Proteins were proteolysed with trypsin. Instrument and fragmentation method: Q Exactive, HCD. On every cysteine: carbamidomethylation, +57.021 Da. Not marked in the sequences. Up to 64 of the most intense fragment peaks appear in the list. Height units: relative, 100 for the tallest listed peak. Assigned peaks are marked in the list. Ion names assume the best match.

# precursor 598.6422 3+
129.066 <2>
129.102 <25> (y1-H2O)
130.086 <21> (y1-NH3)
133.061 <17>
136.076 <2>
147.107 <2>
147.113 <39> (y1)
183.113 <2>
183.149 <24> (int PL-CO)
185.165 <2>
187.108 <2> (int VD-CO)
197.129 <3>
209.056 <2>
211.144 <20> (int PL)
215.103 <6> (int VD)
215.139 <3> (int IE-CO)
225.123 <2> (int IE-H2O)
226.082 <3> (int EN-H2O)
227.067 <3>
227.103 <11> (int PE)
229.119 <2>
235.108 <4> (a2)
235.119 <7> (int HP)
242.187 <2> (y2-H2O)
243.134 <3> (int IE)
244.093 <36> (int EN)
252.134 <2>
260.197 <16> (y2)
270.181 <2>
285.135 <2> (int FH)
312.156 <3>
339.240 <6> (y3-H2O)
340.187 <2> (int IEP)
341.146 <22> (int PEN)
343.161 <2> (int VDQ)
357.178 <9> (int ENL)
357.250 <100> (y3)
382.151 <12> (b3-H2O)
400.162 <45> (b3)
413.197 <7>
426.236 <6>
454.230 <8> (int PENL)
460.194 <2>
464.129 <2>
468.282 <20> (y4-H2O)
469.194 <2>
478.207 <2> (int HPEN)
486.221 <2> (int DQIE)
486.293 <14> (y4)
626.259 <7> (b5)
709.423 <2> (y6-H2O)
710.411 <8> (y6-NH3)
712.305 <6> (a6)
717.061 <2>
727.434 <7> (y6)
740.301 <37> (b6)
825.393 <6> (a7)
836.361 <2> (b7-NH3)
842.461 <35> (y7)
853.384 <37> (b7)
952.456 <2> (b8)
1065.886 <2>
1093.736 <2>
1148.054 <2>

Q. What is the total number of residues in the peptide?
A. Number of residues: 15.

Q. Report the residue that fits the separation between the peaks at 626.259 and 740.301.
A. That is a gap of 114.042, so it matches asparagine (N) (residue mass 114.043).

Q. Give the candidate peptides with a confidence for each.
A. DFHPENLVDQIEPLK, probability 99%

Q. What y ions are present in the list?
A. y1, y2, y3, y4, y6 and y7.